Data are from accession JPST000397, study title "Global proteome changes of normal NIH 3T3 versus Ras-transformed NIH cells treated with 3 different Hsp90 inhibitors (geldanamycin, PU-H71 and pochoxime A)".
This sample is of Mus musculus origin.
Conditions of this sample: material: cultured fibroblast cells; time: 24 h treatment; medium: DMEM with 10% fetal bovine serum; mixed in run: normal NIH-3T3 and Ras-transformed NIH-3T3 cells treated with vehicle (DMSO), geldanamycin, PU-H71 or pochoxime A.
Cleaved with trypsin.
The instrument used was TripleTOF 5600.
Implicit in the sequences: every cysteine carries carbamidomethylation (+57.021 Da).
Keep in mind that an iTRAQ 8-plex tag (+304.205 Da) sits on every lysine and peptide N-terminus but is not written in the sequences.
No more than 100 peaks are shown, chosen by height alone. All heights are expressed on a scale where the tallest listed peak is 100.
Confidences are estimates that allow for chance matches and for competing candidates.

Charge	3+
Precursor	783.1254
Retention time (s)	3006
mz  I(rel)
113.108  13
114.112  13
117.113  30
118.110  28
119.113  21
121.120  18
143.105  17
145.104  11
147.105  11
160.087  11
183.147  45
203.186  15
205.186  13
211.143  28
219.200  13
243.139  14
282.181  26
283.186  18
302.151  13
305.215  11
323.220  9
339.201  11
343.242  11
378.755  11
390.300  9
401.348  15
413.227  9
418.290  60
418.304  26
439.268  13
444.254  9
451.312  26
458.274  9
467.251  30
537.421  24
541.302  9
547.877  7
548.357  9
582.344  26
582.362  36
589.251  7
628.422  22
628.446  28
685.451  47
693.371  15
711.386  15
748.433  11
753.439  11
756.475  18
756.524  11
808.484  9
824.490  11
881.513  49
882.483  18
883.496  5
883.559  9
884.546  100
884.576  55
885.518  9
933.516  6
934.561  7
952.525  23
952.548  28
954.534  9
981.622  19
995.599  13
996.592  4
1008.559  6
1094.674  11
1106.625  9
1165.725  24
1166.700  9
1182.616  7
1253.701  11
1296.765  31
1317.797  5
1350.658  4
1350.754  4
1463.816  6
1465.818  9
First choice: LPIGAQPLAMVAGLEMK 99%
Formula: C92[13C]14H183N25[15N]2O27S2
Monoisotopic mass: 2346.3629 Da
Intensity explained: 47%
Bond coverage: 13 of 16
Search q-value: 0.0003
Protein match: Inositol polyphosphate 5-phosphatase OCRL (Ocrl, Q6NVF0)
Position in protein: 5-21
Fragment annotation: reporter ion = 113.11; reporter ion = 114.11; reporter ion = 117.11; reporter ion = 118.11; reporter ion = 119.11; reporter ion = 121.12; internal PLA = 282.18; internal AMV = 302.15; cleaved tag = 305.22; internal QPL = 339.20; a1 = 390.30; b1 = 418.29; y1 = 451.31; y2 = 582.36; b3 = 628.42; b4 = 685.45; y4 = 824.49; y5 = 881.51; b6 = 884.55; y6 = 952.55; b7 = 981.62; b8 = 1094.67; b9 = 1165.73; y9 = 1253.70; b10 = 1296.77; y11 = 1463.82